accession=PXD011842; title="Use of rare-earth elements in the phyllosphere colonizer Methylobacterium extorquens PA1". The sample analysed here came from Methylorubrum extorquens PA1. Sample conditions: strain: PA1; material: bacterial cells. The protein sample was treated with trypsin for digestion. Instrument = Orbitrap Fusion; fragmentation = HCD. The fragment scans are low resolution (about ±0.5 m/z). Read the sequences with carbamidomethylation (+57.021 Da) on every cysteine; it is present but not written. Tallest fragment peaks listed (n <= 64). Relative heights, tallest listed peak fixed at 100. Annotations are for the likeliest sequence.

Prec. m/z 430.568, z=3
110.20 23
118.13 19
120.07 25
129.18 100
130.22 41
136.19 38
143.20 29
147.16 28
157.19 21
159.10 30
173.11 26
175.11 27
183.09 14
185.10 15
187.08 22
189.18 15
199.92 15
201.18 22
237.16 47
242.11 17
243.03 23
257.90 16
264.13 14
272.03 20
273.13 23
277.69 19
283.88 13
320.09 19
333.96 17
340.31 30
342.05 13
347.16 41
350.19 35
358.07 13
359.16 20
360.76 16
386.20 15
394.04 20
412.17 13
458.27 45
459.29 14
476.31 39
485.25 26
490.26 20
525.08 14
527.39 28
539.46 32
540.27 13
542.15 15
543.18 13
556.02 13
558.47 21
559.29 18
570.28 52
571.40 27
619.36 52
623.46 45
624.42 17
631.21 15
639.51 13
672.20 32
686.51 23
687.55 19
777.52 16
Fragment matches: {"147.16": "y_1+ +K", "347.16": "y_3+ +SL", "476.31": "y_4+ +E", "623.46": "y_5+ +F", "360.76": "y_6++ +P", "777.52": "y_7+ +G", "539.46": "y_9++ +HY", "350.19": "b_3+ +LVH", "570.28": "b_5+ +YG", "129.18": "y_1-H2O+", "458.27": "y_4-H2O+", "485.25": "a_4+", "110.20": "Imm-H", "120.07": "Imm-F", "136.19": "Imm-Y", "624.42": "y_5+ isotope"}
Ranked matches:
1. LVHYGPFESLK (confident)
Modified residues: none | Bond coverage: 8 of 10 | Protein: Zinc metalloprotease (rseP, A0A1P8QV53) | Location: 244-254 | Organism: Methylorubrum extorquens | Neutral mass: 1288.682 Da